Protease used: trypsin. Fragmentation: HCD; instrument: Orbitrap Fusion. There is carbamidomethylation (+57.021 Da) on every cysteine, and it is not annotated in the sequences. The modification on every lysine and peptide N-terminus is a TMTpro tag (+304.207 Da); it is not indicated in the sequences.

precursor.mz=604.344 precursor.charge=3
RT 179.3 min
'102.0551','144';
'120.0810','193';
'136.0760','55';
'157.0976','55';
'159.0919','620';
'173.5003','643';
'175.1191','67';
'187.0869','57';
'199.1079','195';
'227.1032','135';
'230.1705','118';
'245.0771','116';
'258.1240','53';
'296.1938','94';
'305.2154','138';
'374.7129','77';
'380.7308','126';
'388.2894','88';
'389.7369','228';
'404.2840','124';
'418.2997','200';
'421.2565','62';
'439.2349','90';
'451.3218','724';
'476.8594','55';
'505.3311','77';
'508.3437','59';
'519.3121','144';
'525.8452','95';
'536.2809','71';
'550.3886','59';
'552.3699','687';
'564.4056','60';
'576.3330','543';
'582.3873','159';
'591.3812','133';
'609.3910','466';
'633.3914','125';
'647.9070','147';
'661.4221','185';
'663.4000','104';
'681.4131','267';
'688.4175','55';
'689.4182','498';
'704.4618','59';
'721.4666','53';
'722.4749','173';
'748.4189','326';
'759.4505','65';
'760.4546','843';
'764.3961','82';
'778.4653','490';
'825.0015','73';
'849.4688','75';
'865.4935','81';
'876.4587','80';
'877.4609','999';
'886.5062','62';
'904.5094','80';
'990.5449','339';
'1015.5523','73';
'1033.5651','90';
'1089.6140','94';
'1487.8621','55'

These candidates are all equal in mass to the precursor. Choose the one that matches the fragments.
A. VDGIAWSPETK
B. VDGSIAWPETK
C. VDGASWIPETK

A; VDGIAWSPETK. Ion types: b and y; matched: 12 for A, 9 for B and 9 for C.

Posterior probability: 0.99
Ions assigned:
y1 +K 451.3218
y2 +T 552.3699
y3 +E 681.4131
y4 +P 778.4653
y4^2+ 389.7369
y5 +S 865.4935
b1 +V 404.2840
b2 +D 519.3121
b3 +G 576.3330
b4 +I 689.4182
b5 +A 760.4546
b7 +WS 1033.5651
y3-H2O 663.4000
y4-H2O^2+ 380.7308
b7-H2O 1015.5523
a4 661.4221
internal PE-CO 199.1079
internal PE 227.1032
internal AW 258.1240
E immonium 102.0551
W immonium 159.0919
whole tag 305.2154